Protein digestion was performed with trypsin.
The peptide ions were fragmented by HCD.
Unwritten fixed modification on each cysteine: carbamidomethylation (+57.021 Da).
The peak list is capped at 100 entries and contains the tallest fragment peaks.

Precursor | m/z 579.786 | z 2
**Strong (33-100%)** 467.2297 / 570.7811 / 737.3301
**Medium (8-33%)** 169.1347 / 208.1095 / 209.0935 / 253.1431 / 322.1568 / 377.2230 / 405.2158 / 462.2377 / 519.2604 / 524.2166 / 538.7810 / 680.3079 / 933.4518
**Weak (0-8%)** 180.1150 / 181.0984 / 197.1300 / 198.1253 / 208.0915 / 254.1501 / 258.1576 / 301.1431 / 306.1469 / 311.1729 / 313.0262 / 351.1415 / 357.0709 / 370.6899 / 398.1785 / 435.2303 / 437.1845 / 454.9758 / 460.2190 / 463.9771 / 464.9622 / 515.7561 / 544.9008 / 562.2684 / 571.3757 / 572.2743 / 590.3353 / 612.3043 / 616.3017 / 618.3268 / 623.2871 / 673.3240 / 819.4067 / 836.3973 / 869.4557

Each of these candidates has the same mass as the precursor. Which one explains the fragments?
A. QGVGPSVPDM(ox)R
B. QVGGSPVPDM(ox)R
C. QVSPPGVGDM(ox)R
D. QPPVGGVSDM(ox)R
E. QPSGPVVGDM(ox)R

Chosen: D (QPPVGGVSDM(ox)R). In terms of matched b and y ions, the counts are 3 for A, 3 for B, 3 for C, 10 for D and 5 for E.

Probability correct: 0.99
Interpreted peaks: 169.1347 is internal PV-CO, 197.1300 is internal PV, 198.1253 is a2, 208.1095 is b2-H2O, 209.0935 is b2-NH3, 254.1501 is internal PVG, 258.1576 is y2-CH4SO, 306.1469 is b3-NH3, 311.1729 is internal PVGG, 322.1568 is y2, 405.2158 is b4-NH3, 435.2303 is y9-CH4SO^2+, 437.1845 is y3, 460.2190 is y4-CH4SO, 462.2377 is b5-NH3, 467.2297 is y9^2+, 515.7561 is y10^2+, 519.2604 is b6-NH3, 524.2166 is y4, 570.7811 is prec-H2O^2+, 618.3268 is b7-NH3, 623.2871 is y5, 680.3079 is y6, 737.3301 is y7, 819.4067 is b9-H2O, 836.3973 is y8, 869.4557 is y9-CH4SO, 933.4518 is y9